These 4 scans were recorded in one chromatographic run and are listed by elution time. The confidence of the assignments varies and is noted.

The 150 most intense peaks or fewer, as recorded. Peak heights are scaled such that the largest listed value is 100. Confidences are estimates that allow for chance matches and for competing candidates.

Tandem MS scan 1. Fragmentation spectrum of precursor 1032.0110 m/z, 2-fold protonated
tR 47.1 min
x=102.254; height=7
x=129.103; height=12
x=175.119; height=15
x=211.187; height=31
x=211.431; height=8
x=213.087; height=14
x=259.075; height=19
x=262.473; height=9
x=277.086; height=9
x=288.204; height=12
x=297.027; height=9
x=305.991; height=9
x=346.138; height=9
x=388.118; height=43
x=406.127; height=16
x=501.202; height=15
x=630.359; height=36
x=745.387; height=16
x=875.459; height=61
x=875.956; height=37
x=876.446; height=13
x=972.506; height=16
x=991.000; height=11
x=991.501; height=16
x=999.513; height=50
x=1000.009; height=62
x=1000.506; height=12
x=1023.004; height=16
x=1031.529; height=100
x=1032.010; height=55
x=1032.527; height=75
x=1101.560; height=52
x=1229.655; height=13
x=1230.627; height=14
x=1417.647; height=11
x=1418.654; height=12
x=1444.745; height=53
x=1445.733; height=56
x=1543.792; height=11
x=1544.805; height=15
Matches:
1. EM[+15.9949]EIVSQKEQVDVNELR via the M+1 peak	high
Elemental formula: C85H144N24O33S
Order not shown by the fragments: E1-M2, S6-Q7, Q10-V11, V13-E15
Fragment matches: 175.119 [y1 +R], 288.204 [y2 +L], 630.359 [y5 +VNE], 745.387 [y6 +D], 972.506 [y8 +QV], 1101.560 [y9 +E], 1229.655 [y10 +K], 1444.745 [y12 +SQ], 1543.792 [y13 +V], 277.086 [b2 +EM[+15.9949]], 406.127 [b3 +E], 213.087 [b2-CH4SO], 259.075 [b2-H2O], 388.118 [b3-H2O], 501.202 [b4-H2O], 999.513 [precursor-CH4SO 2+], 1023.004 [precursor-NH3 2+], 1000.009 [precursor-CH4SO 2+ iso1], 1000.506 [precursor-CH4SO 2+ iso2], 1544.805 [y13 iso1]

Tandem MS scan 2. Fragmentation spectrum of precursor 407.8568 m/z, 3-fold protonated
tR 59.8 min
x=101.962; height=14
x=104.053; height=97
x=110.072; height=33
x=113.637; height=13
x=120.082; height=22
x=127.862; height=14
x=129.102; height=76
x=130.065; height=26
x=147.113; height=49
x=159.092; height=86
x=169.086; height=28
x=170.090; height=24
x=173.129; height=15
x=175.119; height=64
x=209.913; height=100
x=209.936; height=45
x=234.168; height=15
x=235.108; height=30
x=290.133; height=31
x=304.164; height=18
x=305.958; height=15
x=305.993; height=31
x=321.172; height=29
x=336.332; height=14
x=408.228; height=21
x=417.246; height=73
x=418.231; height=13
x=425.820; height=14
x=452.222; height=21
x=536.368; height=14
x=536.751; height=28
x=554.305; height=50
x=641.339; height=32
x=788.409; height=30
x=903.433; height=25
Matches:
1. MWDFSHIER via the M+1 peak	high
Elemental formula: C55H77N15O15S
Order not shown by the fragments: M1-W2
Fragment matches: 175.119 [y1 +R], 304.164 [y2 +E], 417.246 [y3 +I], 554.305 [y4 +H], 641.339 [y5 +S], 321.172 [y5 2+], 788.409 [y6 +F], 903.433 [y7 +D], 452.222 [y7 2+], 536.751 [y8-NH3 2+], 290.133 [a2], 235.108 [int(FS)], 104.053 [immonium M], 110.072 [immonium H], 120.082 [immonium F], 159.092 [immonium W]

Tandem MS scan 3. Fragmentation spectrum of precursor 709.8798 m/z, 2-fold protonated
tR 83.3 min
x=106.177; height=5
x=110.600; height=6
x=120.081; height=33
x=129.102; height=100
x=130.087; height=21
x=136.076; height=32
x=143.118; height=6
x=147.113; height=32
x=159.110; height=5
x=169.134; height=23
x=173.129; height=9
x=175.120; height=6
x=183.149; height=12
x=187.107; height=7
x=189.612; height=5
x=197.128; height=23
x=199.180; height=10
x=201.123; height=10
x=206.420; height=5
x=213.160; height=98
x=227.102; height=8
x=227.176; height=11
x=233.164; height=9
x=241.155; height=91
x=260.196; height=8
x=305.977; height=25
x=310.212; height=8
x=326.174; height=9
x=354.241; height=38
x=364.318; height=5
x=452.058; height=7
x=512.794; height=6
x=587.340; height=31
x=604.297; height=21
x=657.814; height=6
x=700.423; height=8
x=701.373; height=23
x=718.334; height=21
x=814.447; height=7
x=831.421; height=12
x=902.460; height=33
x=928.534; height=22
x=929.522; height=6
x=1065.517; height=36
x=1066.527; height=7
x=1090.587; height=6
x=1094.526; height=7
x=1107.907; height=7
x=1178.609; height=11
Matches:
1. [+26.0157]-TLLYAINGGVDEK	fairly high
Order not shown by the fragments: T1-L2, V10-E12
Fragment matches: 147.113 [y1 +K], 604.297 [y6], 718.334 [y7 +N], 831.421 [y8 +I], 902.460 [y9 +A], 1065.517 [y10 +Y], 1178.609 [y11 +L], 241.155 [b2 +[+26.0157]-TL], 354.241 [b3 +L], 929.522 [b9], 129.102 [y1-H2O], 130.087 [y1-NH3], 213.160 [a2], 701.373 [precursor-NH3 2+], 199.180 [int(LL-CO)], 227.176 [int(LL)], 136.076 [immonium Y], 1066.527 [y10 iso1]

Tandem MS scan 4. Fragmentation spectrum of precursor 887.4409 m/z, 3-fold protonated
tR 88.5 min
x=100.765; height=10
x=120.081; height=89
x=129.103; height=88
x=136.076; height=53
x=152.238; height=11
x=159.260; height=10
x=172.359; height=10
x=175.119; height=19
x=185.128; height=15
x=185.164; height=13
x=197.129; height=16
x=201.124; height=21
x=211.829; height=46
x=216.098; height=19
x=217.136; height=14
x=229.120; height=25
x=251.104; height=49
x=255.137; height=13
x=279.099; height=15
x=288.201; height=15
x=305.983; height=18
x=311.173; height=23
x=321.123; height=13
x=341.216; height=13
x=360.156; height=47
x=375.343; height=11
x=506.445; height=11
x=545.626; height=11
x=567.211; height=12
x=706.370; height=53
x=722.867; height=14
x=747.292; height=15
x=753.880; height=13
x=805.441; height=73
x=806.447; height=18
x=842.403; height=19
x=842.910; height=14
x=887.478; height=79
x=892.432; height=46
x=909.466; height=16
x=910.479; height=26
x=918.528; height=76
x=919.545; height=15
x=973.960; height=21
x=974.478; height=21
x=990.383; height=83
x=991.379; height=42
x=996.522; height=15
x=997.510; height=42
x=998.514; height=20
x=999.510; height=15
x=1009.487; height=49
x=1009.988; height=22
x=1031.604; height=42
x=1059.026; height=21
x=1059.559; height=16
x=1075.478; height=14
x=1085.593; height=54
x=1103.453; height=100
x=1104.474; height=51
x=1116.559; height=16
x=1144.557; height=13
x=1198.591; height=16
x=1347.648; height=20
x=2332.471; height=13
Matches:
1. HSC[+57.0215]TNFGADIPVNSQLIVTTSELR via the M+1 peak	medium
2. HSC[+57.0215]TNFGADIPVN[+0.9840]SQLIVTTSELR	very low
Fragment matches under the best match: 175.119 [y1 +R], 288.201 [y2 +L], 706.370 [y6], 805.441 [y7 +V], 918.528 [y8 +I], 1031.604 [y9 +L], 747.292 [b6], 990.383 [b9 +GAD], 1103.453 [b10 +I], 311.173 [int(PVN)], 120.081 [immonium F], 806.447 [y7 iso1], 991.379 [b9 iso1]

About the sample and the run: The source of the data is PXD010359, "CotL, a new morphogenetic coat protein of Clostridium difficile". The sample was taken from Clostridioides difficile 630. Peptides were produced with trypsin as the protease. The instrument was Q Exactive HF, and the fragmentation method was HCD.